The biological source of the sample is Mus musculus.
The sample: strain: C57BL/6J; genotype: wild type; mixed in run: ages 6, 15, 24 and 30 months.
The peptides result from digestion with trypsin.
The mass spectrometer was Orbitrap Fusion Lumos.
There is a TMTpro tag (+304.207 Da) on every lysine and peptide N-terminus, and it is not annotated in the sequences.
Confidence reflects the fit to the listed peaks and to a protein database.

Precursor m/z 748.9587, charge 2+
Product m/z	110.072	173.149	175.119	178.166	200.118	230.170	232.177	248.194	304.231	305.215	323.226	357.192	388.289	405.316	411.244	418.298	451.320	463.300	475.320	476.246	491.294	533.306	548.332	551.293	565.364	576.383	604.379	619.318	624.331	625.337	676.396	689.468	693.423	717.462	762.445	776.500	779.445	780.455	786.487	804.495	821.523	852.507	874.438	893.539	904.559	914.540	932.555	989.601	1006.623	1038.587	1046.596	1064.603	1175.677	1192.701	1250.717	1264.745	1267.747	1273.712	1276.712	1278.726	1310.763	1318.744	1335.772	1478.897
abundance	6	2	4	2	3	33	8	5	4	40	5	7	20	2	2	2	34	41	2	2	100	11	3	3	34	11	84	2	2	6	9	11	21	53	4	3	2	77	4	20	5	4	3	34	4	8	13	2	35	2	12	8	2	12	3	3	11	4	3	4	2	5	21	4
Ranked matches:
* WLISQNK (secure, 99%)
Elemental formula: C57[13C]14H115N13[15N]4O17
Precursor mass error: +1.4 ppm
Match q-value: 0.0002
Protein's organism: Mus musculus
Peaks accounted for: y(1)+ at 451.320; y(2)+ at 565.364; y(3)+ at 693.423; y(4)+ at 780.455; y(5)+ at 893.539; y(6)+ at 1006.623; b(1)+ at 491.294; b(2)+ at 604.379; b(3)+ at 717.462; b(4)+ at 804.495; b(5)+ at 932.555; b(6)+ at 1046.596; y(2)-NH3+ at 548.332; y(3)-NH3+ at 676.396; y(4)-H2O+ at 762.445; y(6)-NH3+ at 989.601; b(4)-H2O+ at 786.487; b(5)-H2O+ at 914.540; a(1)+ at 463.300; a(2)+ at 576.383; a(3)+ at 689.468; a(4)+ at 776.500; a(5)+ at 904.559; whole tag at 305.215